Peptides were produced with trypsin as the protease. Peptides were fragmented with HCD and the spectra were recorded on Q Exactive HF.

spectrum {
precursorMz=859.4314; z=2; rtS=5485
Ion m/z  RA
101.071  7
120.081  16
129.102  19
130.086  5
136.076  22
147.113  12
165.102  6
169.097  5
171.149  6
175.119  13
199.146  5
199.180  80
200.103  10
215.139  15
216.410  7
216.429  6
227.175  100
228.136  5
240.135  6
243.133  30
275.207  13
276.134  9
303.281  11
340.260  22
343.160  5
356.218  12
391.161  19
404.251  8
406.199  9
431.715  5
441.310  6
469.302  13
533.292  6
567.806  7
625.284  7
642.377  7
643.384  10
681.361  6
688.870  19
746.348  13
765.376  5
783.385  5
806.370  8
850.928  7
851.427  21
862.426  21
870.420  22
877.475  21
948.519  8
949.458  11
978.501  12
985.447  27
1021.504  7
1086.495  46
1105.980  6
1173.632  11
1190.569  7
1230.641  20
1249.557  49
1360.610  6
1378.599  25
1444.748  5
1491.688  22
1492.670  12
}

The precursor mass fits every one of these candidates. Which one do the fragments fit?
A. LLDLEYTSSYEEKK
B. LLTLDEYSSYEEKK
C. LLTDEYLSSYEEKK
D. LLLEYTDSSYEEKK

D fits best.

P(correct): 99%
Annotated peaks:
m/z 147.113: y1
m/z 275.207: y2
m/z 404.251: y3
m/z 533.292: y4
m/z 783.385: y6
m/z 870.420: y7
m/z 985.447: y8
m/z 1086.495: y9
m/z 1249.557: y10
m/z 625.284: y10 2+
m/z 1378.599: y11
m/z 1491.688: y12
m/z 746.348: y12 2+
m/z 227.175: b2
m/z 340.260: b3
m/z 469.302: b4
m/z 129.102: y1-H2O
m/z 130.086: y1-NH3
m/z 765.376: y6-H2O
m/z 199.180: a2
m/z 441.310: a4
m/z 215.139: int(LE-CO)
m/z 243.133: int(LE)
m/z 356.218: int(LLE)
m/z 406.199: int(LEY)
m/z 136.076: Y immonium